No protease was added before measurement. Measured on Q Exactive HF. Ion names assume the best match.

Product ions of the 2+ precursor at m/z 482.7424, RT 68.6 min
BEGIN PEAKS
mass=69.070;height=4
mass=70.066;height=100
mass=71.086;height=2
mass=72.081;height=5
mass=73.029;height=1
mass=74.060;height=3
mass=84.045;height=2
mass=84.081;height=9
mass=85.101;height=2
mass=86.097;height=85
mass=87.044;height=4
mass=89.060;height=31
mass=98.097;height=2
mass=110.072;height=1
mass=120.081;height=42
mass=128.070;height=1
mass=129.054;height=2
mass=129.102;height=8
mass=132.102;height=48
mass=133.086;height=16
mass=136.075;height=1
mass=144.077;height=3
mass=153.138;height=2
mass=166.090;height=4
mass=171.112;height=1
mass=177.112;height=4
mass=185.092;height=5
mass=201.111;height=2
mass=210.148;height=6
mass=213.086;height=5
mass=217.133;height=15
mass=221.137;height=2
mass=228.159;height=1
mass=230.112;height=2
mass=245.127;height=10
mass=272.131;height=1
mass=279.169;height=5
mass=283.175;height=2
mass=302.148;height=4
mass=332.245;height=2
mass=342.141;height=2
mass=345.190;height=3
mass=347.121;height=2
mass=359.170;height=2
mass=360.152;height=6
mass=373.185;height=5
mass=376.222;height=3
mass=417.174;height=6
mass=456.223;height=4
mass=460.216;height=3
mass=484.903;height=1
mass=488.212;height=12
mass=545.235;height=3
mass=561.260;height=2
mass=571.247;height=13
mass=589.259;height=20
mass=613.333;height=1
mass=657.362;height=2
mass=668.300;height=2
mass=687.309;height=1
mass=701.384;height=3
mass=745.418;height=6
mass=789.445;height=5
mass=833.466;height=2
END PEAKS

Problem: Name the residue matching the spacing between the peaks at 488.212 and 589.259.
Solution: Gap 101.047: threonine (T), residue mass 101.048.

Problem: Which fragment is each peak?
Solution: 70.07 -> Imm-P; 86.10 -> Imm-L/I; 132.10 -> y_1+; 120.08 -> Imm-F; 589.26 -> b_6+; 217.13 -> int. PF-CO; 571.25 -> b_6-H2O+; 488.21 -> b_5+; 245.13 -> int. PF; 360.15 -> b_3+; 417.17 -> b_4+; 213.09 -> b_2+; 279.17 -> y_2+; 185.09 -> a_2+; 373.19 -> int. PFGA; 302.15 -> int. PFG; 74.06 -> Imm-T; 460.22 -> a_5+; 376.22 -> y_3+; 342.14 -> b_3-H2O+; 561.26 -> a_6+; 668.30 -> b_7-H2O+; 230.11 -> int. GAT

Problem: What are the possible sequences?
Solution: DPFGATPFI
Match confidence: 0.99
Next best: none close